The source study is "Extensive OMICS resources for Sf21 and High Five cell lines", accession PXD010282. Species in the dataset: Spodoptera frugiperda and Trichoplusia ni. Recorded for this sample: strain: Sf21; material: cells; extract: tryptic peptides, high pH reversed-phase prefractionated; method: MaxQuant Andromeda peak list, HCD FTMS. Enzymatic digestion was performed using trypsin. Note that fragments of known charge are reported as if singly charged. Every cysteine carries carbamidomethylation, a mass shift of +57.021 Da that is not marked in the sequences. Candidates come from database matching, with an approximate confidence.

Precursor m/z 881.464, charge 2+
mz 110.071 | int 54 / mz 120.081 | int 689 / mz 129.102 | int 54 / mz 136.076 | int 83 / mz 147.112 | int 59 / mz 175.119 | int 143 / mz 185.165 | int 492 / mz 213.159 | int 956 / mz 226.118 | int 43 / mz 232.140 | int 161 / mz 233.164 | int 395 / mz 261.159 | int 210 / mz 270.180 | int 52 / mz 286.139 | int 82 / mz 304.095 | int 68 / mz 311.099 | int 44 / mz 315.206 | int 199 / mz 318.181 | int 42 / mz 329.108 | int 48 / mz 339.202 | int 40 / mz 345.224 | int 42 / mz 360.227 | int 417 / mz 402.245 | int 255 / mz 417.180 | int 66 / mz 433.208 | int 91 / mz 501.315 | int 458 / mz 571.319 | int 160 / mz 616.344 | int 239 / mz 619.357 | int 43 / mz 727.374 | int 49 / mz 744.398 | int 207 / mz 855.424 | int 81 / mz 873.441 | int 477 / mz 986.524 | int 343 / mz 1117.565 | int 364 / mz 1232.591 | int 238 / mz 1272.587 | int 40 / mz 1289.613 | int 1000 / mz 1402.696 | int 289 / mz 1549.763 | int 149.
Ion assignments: 175.119 y1 | 232.140 y2 | 345.224 y3 | 402.245 y4 | 501.315 y5 | 616.344 y6 | 744.398 y7 | 873.441 y8 | 986.524 y9 | 1117.565 y10 | 1232.591 y11 | 1289.613 y12 | 1402.696 y13 | 1549.763 y14 | 213.159 b2 | 360.227 b3 | 727.374 y7-NH3 | 855.424 y8-H2O | 1272.587 y12-NH3 | 185.165 a2 | 233.164 LF-CO internal | 261.159 LF internal | 270.180 VGL internal | 286.139 IGD internal | 304.095 GDM internal | 318.181 FIG internal | 417.180 IGDM internal | 433.208 FIGD internal | 120.081 immonium F
Interpretation: VLFIGDMIEQDVGLGR (firm)
Mods: none
Monoisotopic mass: 1760.9131 Da
Matched intensity: 91%
Cleavages seen: 14 of 15
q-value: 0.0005